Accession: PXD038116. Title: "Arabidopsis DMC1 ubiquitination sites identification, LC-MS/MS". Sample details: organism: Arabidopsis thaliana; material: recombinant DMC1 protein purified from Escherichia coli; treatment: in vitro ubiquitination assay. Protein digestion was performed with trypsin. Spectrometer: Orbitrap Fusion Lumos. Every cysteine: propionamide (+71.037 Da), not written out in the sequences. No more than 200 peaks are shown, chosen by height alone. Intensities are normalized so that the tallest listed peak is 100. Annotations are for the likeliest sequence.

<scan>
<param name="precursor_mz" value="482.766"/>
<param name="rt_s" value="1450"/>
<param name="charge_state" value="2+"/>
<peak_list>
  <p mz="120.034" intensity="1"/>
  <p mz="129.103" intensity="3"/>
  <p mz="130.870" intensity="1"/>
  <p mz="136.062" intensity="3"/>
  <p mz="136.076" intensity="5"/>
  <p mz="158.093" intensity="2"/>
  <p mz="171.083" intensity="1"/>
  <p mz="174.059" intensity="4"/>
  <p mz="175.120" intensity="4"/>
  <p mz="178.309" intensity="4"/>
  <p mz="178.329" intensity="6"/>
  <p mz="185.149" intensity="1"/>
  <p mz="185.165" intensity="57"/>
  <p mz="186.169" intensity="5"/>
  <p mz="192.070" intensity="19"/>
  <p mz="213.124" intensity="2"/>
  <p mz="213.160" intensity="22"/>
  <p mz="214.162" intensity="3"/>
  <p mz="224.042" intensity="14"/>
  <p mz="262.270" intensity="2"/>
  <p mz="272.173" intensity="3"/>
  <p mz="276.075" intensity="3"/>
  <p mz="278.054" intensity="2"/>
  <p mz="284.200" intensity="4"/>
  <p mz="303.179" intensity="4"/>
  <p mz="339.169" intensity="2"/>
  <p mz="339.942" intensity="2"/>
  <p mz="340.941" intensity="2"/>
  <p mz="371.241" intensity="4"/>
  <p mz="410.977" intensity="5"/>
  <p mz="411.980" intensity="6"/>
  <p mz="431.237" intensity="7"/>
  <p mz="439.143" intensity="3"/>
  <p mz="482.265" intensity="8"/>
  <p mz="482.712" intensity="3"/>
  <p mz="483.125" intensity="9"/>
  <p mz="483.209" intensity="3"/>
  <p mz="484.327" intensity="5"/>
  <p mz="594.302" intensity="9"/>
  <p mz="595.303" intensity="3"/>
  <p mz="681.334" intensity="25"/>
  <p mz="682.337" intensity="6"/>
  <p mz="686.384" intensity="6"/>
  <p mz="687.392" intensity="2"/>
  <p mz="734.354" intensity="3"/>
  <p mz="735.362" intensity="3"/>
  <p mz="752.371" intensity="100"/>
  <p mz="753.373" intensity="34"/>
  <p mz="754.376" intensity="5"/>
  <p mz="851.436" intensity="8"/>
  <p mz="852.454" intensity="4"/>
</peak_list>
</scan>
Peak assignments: [(752.371, "y7"), (185.165, "a2"), (753.373, "y7 M+1"), (681.334, "y6"), (213.160, "b2"), (594.302, "y5"), (851.436, "y8"), (431.237, "y4"), (682.337, "y6 M+1"), (186.169, "a2 M+1"), (136.076, "immonium Y"), (754.376, "y7 M+2"), (284.200, "b3"), (175.120, "y1"), (303.179, "y3"), (595.303, "y5 M+1"), (734.354, "y7-H2O"), (214.162, "b2 M+1"), (158.093, "y1-NH3")]
Top hit: LVASYQAGR (0.99)
Modified residues: none | Molecular formula: C42H69N13O13 | Monoisotopic mass: 963.5138 Da | Explained intensity: 69% | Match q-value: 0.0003 | Observed mass: 963.517 Da